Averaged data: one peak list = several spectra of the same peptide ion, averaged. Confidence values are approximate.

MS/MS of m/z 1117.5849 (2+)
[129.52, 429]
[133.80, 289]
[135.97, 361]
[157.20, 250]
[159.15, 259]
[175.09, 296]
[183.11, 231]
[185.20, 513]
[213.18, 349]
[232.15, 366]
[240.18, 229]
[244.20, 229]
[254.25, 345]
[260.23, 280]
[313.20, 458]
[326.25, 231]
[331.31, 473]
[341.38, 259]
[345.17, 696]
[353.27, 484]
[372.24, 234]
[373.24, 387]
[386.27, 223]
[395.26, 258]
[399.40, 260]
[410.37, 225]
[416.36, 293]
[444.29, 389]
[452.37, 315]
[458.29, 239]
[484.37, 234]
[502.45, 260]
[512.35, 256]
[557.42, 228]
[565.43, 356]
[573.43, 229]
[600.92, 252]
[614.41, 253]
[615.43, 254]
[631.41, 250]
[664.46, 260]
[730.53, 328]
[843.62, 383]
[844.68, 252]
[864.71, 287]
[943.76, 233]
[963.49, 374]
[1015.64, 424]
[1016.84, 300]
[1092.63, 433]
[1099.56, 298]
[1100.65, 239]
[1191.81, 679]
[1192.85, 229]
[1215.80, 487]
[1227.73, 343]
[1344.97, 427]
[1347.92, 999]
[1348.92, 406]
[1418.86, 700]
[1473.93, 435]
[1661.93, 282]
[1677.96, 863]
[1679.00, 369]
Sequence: IAC(+57.02)VLGFEESLGDIVEELIK (99%)
Mods: carbamidomethylation on C3
Molecular formula: C100H164N22O33S
Monoisotopic mass: 2233.1552 Da
Order not fixed by the main ion series: I1-A2, S10-L11, G12-D13, I19-K20
Peak identities: 157.20 a2; 185.20 b2; 260.23 y2; 345.17 b3; 373.24 y3; 416.36 a4; 444.29 b4; 484.37 y4-H2O; 502.45 y4; 557.42 b5; 614.41 b6; 631.41 y5; 730.53 y6; 843.62 y7; 844.68 y7 isotope; 1015.64 y9; 1016.84 y9 isotope; 1215.80 y11; 1344.97 y12; 1473.93 y13; 1677.96 y15; 1679.00 y15 isotope

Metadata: The biological material was derived from Zea mays. Fragmented using HCD. MS2 resolution: low (0.5 m/z tolerance).